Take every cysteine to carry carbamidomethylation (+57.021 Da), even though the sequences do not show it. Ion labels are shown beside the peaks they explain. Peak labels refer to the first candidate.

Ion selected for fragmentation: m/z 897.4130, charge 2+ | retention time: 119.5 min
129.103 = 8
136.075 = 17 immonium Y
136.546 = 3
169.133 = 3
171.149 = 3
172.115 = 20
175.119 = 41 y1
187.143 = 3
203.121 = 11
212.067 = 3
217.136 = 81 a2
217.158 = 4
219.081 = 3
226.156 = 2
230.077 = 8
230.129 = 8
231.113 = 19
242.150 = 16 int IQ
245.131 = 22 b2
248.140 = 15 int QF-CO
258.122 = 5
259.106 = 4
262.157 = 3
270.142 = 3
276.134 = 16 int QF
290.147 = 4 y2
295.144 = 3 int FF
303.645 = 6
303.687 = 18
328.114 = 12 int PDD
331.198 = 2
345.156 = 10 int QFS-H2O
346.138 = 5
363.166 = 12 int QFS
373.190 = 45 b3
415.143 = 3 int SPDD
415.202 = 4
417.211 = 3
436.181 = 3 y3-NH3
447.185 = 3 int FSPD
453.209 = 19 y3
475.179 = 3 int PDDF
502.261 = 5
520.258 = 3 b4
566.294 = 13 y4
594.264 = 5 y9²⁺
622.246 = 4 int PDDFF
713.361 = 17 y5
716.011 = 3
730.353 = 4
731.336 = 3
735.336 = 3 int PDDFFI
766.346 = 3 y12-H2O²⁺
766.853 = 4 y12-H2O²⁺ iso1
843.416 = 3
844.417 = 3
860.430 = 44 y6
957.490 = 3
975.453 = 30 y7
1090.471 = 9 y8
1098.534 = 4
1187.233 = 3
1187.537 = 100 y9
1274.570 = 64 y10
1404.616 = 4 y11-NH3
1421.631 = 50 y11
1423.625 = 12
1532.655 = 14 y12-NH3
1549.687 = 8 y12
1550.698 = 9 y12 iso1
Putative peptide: MIQFSPDDFFIYDR [almost certain]
Mods: none
Mass error: -0.9 ppm
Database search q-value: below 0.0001

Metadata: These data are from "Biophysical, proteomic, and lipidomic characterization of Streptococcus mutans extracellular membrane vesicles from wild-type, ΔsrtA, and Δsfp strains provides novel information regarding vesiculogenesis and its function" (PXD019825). Origin (species): Streptococcus mutans serotype C. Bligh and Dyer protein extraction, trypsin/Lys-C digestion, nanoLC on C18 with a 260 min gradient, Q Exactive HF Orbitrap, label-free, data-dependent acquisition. Sample details: material: cytoplasmic membrane; medium: Terleckyj defined medium; genotype: wild type. Proteins were subjected to digestion with trypsin. Tandem mass spectra were obtained on Q Exactive HF.